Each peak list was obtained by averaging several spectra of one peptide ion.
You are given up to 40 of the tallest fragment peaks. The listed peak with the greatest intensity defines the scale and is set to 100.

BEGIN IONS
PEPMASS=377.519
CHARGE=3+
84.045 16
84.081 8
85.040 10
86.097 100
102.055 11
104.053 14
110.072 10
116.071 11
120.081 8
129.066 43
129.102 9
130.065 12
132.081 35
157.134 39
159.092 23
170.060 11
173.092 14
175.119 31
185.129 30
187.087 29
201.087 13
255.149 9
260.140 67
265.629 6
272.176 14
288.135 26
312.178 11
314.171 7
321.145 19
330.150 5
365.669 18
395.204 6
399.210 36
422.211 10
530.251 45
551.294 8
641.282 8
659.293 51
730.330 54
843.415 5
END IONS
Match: TWLAEMSHR
Conf.: confident
Mods: none; Matched intensity: 76%; Bond coverage: 7 of 8
Fragment annotation: 84.045 is immonium E-H2O; 86.097 is immonium L/I; 102.055 is immonium E; 104.053 is immonium M; 110.072 is immonium H; 157.134 is int LA-CO; 159.092 is immonium W; 173.092 is int AE-CO; 175.119 is y1; 185.129 is int LA; 201.087 is int AE; 260.140 is a2; 265.629 is y4 2+; 288.135 is b2; 312.178 is y2; 314.171 is int LAE; 321.145 is y5-H2O 2+; 330.150 is y5 2+; 365.669 is y6 2+; 399.210 is y3; 422.211 is y7 2+; 530.251 is y4; 641.282 is y5-H2O; 659.293 is y5; 730.330 is y6; 843.415 is y7

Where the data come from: organism=Escherichia coli. Peptide fragmentation: HCD.